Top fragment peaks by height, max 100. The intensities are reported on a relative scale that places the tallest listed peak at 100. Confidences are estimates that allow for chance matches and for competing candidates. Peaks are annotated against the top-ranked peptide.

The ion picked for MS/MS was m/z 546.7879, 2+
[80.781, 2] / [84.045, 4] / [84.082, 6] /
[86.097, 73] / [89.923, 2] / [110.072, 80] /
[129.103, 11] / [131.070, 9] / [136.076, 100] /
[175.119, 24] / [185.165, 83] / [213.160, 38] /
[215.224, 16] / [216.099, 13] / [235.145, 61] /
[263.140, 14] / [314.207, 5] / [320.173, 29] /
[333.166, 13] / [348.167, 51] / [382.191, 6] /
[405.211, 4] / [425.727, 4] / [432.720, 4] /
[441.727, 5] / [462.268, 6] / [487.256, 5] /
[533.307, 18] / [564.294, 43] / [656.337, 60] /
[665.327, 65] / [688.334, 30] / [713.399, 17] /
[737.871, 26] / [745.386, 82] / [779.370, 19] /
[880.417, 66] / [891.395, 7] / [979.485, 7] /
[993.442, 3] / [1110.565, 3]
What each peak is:
  405.21 y3
  665.33 y5
  333.17 y5^2
  779.37 y6
  880.42 y7
  979.49 y8
  213.16 b2
  314.21 b3
  487.26 b8^2
  185.17 a2
  216.10 internal-TN
  84.05 E-H2O immonium
  86.10 L/I immonium
  136.08 Y immonium
Top hit: IVTNPYERT, probability 99%
PTMs: none; Theoretical neutral mass: 1091.5611 Da; Error: +0.1 ppm; Matched intensity: 44%; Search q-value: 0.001; From protein: Polyadenylate-binding protein 2, putative (PF3D7_0923900, Q8I2R8); Residues: 194-202; Species: Plasmodium falciparum; Measured neutral mass: 1091.561 Da

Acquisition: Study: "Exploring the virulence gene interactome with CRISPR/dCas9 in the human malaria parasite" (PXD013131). Taxon: Plasmodium falciparum 3D7. The sample: strain: 3D7. enzyme=trypsin. Acquisition details: instrument Q Exactive HF-X, fragmentation HCD.